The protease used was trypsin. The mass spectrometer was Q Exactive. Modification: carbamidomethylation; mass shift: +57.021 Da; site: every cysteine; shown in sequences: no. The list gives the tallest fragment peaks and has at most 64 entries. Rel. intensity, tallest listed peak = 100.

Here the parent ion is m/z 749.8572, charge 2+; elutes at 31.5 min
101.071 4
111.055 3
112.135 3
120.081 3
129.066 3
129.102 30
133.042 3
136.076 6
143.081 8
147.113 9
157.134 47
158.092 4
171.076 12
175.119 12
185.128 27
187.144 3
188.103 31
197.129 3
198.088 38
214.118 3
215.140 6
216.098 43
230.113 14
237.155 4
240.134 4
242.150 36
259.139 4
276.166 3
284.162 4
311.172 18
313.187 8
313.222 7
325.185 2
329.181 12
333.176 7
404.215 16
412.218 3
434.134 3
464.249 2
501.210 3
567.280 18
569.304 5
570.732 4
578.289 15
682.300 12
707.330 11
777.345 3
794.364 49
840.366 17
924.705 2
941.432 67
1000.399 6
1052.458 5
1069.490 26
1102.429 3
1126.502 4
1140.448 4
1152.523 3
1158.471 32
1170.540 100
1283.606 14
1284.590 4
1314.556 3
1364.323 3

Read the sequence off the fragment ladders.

With a charge of 2+, the precursor at m/z 749.8572 amounts to 1497.700 Da as a neutral molecule.

y ions read from the C-terminal end; the starting point is water plus a proton (19.018):
y1 175.119: +156.101 = R
y2 276.166: +101.047 = T
y4 464.249: +188.083 = perhaps S + T (order unknown)
y5 578.289: +114.040 = N
y6 707.330: +129.041 = E
y7 794.364: +87.034 = S
y8 941.432: +147.068 = F
y9 1069.490: +128.058 = Q
y10 1170.540: +101.050 = T
Last y -> MH+ (whole peptide): 328.17 = residues left unassigned

Starting from a proton (1.007), the b series reads from the N-terminus:
b2 216.098: +215.091 = perhaps N + T, or Q + S (order unknown)
b3 329.181: +113.083 = L/I

Partial sequence: [215.091]LTQFSEN[188.083]TR. L stands for leucine or isoleucine, which have the same mass.

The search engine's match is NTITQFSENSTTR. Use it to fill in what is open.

NT weighs 215.091, for the gap of 215.091.
ST weighs 188.080, for the gap of 188.083.
Whole peptide: calculated 1497.706 Da, measured 1497.700.

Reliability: 90%
Explained peaks:
101.071 immonium Q
120.081 immonium F
158.092 y1-NH3
175.119 y1
187.144 internal TI-CO
188.103 a2
197.129 internal TI-H2O
198.088 b2-H2O
215.140 internal TI
216.098 b2
230.113 internal TQ
259.139 y2-NH3
276.166 y2
311.172 b3-H2O
329.181 b3
412.218 b4-H2O
464.249 y4
578.289 y5
707.330 y6
777.345 y7-NH3
794.364 y7
941.432 y8
1052.458 y9-NH3
1069.490 y9
1152.523 y10-H2O
1170.540 y10